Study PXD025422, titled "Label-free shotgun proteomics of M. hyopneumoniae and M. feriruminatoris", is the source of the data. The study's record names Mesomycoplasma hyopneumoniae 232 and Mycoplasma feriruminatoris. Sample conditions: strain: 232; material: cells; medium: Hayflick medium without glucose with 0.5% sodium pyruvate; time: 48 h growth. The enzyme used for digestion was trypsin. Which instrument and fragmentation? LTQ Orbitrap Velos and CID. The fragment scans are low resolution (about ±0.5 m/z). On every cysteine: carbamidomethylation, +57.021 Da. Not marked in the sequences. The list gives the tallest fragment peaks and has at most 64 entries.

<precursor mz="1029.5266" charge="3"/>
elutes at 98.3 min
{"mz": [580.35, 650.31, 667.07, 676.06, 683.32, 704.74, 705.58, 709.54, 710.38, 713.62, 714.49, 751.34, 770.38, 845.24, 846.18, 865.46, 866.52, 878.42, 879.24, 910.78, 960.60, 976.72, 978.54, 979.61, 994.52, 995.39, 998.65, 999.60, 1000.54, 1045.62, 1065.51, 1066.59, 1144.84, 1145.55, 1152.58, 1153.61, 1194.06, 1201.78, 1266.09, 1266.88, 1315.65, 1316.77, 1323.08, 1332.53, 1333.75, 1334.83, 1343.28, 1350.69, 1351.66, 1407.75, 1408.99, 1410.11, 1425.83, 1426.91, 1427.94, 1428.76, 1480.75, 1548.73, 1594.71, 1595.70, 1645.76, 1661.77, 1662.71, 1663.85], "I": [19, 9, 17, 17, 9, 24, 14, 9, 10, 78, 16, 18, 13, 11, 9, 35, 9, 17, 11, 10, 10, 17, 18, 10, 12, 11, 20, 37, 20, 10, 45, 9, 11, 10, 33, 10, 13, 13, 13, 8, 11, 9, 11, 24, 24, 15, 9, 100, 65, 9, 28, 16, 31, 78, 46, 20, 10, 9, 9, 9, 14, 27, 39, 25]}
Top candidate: SEINLQNQQNYSEIPDNTPVWLVGISK
Est. probability: 90%
Runners-up: n/a
Precursor error: +7.2 ppm
Intensity explained: 31%
Annotated peaks:
y13++ 713.62
y14++ 770.38
y16++ 878.42
b17++ 994.52
y9 998.65
y20++ 1144.84
b10-NH3 1152.58
b10-NH3 isotope 1153.61
y21++ 1201.78
y22++ 1266.09
b11-NH3 1315.65
b11-NH3 isotope 1316.77
b11 1332.53
y13 1425.83
y25-H2O++ or b25++ 1426.91
b13 1548.73
b14 1661.77